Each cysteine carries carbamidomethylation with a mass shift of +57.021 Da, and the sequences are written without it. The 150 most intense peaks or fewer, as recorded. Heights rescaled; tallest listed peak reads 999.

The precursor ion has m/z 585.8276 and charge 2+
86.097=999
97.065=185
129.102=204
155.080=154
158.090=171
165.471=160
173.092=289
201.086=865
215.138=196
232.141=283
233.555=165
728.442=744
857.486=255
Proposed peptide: AELEGVQLVGR
Est. probability: 0.90
Modified residues: none
Formula: C50H87N15O17
Theoretical neutral mass: 1169.6404 Da
Bond coverage: 4 of 10
Neutral mass: 1169.641 Da
Residues the ladder does not order: A1-E2, G5-V9, G10-R11
Fragment annotation:
ion	m/z
Imm-L/I	86.10
y1-NH3	158.09
a2	173.09
b2	201.09
y2	232.14
y7	728.44
y8	857.49

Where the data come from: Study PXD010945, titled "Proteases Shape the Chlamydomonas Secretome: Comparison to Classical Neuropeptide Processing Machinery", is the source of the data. The sample comes from Chlamydomonas reinhardtii. Soluble mating secretome separated by SDS-PAGE, gel slices in-gel digested with trypsin; nanoUPLC C18 reversed-phase, 3-35% acetonitrile gradient, Orbitrap Fusion DDA; Mascot search. Experimental condition: material: soluble secretome of mating gametes; extract: SDS-PAGE gel slice, tryptic digest. Proteolysis: trypsin. Spectra from Orbitrap Fusion.